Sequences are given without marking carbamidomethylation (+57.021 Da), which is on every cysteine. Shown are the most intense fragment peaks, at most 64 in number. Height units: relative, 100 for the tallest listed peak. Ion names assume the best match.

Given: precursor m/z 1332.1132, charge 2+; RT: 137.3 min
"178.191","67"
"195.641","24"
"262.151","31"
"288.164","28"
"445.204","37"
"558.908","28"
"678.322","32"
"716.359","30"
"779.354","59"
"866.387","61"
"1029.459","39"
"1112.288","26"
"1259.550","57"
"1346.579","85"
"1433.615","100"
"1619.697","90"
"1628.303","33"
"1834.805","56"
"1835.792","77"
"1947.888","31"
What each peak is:
y2: 262.151
int PAFE: 445.204
y5: 678.322
b7: 716.359
y6: 779.354
y7: 866.387
y8: 1029.459
y10: 1259.550
y11: 1346.579
y12: 1433.615
y13: 1619.697
y15: 1834.805
y16: 1947.888
Top hit: ALSPAFELSQWSSTEYSTWTESR
Est. probability: 0.99
Close rivals: -
Mods: none
Calculated monoisotopic mass: 2662.2187 Da
Precursor error: -2.6 ppm
Bonds covered: 11 of 22
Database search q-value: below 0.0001
Source protein: Nicastrin (NCSTN, Q92542)
Location: 630-652
Protein's organism: Homo sapiens
Residues the ladder does not order: A1-E7, S9-Q10, T14-E15, W19-E21, S22-R23

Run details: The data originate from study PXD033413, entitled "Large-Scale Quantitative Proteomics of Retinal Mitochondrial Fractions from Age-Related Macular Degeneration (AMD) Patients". The sample material stems from Homo sapiens. Sample details: material: retinal pigment epithelium, organelle-enriched fraction; clinical group: early AMD (Minnesota Grading System stage 2). Digested with trypsin. What were the spectra measured on? Orbitrap Fusion Lumos.